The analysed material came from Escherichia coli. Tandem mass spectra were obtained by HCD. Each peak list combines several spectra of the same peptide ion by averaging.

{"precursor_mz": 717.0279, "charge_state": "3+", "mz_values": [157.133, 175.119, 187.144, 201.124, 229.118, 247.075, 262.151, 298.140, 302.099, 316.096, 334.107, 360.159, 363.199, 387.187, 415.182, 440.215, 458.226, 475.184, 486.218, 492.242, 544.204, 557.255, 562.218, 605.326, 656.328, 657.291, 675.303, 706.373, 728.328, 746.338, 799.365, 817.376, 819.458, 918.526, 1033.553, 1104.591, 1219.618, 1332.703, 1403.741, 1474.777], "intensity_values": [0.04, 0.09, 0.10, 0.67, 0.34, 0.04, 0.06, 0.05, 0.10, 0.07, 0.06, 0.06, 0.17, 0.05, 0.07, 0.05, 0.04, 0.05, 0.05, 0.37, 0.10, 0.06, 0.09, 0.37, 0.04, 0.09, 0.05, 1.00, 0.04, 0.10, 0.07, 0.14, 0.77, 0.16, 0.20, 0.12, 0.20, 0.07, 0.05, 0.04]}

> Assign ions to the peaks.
{"y6": 706.37, "y7": 819.46, "a2": 201.12, "y5": 605.33, "y4": 492.24, "b2": 229.12, "y9": 1033.55, "y11": 1219.62, "y3": 363.20, "y8": 918.53, "b8": 817.38, "y10": 1104.59, "b5-H2O": 544.20, "DAD internal": 302.10, "b7": 746.34, "y1": 175.12, "b5": 562.22, "b6-H2O": 657.29, "b8-H2O": 799.37, "y12": 1332.70, "MDS-H2O internal": 316.10, "LDAD internal": 415.18, "b3": 360.16, "MDS internal": 334.11, "y2": 262.15, "b4": 475.18, "y13": 1403.74, "DSIA internal": 387.19, "b6": 675.30, "MD internal": 247.08, "y14": 1474.78, "b7-H2O": 728.33}

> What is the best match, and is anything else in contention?
1. DIMDSIAALDADVITIETSR, 99%

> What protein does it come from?
5-methyltetrahydropteroyltriglutamate--homocysteine methyltransferase (metE, P25665), residues 649 to 668.